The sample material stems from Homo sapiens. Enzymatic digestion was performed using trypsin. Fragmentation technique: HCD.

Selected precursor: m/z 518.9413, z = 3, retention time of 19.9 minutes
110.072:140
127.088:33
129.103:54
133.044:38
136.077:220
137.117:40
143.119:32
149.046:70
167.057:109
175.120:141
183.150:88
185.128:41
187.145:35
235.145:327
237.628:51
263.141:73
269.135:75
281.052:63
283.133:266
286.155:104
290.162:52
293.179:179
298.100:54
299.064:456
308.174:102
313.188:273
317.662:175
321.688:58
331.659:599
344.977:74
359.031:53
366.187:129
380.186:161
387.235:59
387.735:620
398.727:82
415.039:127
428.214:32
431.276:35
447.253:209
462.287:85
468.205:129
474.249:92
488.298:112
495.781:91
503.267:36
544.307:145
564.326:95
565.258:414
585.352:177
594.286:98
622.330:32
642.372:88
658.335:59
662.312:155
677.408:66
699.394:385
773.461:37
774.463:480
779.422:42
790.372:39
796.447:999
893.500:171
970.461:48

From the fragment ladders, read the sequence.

Precursor m/z = 518.9413, charge = 3+, neutral mass = 1553.802 Da.

The y ladder begins at 19.018 (water plus a proton) and is read from the C-terminus:
y1 175.120: +156.102 = R
y 431.276: +256.156 = a gap consistent with K + Q
y 488.298: +57.022 = G
y 585.352: +97.054 = P
y 642.372: +57.020 = G
y 699.394: +57.022 = G
y 796.447: +97.053 = P
y 893.500: +97.053 = P
Step from the last y ion to MH+: 661.31 = a gap that this step does not resolve

b ladder from the N-terminus, baseline proton = 1.007:
b 308.174: +307.167 = a gap that this step does not resolve
b 468.205: +160.031 = C(+57.02)
b 565.258: +97.053 = P
b 662.312: +97.054 = P
b 970.461: +308.149 = a gap that this step does not resolve

Result: <gap 307.167>C(cam)PPPPGGPG<gap 256.156>R, incomplete where a mass is shown.

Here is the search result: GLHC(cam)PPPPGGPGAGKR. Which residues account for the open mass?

GLH weighs 307.164, for the gap of 307.167.
AGK weighs 256.154, for the gap of 256.156.
The whole peptide comes to 1553.789 Da, against 1553.802 measured.

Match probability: 0.99
Fragment ions:
796.447 → y9
331.659 → b6 2+
565.258 → b5
699.394 → y8
283.133 → b5 2+
447.253 → y10 2+
293.179 → y6 2+
585.352 → y6
893.500 → y10
380.186 → b7 2+
662.312 → b6
544.307 → y12 2+
175.120 → y1
110.072 → immonium H
468.205 → b4
488.298 → y5
308.174 → b3
495.781 → y11 2+
642.372 → y7
398.727 → y9 2+
321.688 → y7 2+
298.100 → int HC(cam)
290.162 → b3-H2O
970.461 → b10
779.422 → y9-NH3
133.044 → immonium C(cam)
503.267 → int PPPPGG
431.276 → y4
143.119 → a2